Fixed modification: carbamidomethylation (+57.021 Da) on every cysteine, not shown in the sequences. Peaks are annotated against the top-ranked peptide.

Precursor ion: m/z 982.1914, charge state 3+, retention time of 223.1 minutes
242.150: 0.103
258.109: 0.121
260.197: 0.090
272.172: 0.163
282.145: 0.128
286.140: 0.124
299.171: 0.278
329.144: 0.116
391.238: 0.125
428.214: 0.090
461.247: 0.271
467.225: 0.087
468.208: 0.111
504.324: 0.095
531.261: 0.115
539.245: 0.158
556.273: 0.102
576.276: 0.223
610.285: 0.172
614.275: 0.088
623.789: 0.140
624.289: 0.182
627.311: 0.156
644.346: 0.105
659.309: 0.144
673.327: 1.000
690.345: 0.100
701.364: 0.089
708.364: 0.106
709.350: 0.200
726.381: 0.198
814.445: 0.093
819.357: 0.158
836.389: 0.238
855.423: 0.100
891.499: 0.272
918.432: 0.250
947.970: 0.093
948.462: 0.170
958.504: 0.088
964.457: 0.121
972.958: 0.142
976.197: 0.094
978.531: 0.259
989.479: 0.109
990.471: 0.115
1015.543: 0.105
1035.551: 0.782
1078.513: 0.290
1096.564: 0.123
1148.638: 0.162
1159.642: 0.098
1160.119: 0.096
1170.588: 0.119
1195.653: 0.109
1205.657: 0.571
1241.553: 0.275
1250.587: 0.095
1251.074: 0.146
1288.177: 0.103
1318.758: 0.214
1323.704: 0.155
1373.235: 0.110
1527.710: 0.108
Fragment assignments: 242.150: internal QI | 258.109: internal EQ | 260.197: y2 | 282.145: b3-NH3 | 286.140: internal VAD | 299.171: b3 | 329.144: internal ADAA | 391.238: y3 | 428.214: internal AVEQ | 467.225: b5-H2O | 468.208: b5-NH3 | 504.324: y4 | 539.245: b6-NH3 | 556.273: b6 | 610.285: b7-NH3 | 627.311: b7 | 690.345: b14-NH3^2+ | 708.364: b8-H2O | 709.350: b8-NH3 | 726.381: b8 | 855.423: b9 | 891.499: y9 | 978.531: y10 | 1035.551: y11 | 1096.564: b11 | 1148.638: y12 | 1205.657: y13 | 1288.177: y26^2+ | 1323.704: y27^2+ | 1373.235: y28^2+
Proposed peptide: QAVADAAVEQIKDGMVLGLGSGSTAALMIK (0.99)
Modifications: none
Chemical formula: C126H218N34O42S2
Bonds covered: 16 of 29
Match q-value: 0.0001
Stretches of unproven order: Q1-A2, D5-A6, Q10-I11, K12-L17, G22-A26, I29-K30

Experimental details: Experimental condition: organism: Synechococcus; treatment: cyanophage infection. Cleavage enzyme: trypsin. Tandem mass spectra were obtained on Q Exactive by means of HCD fragmentation.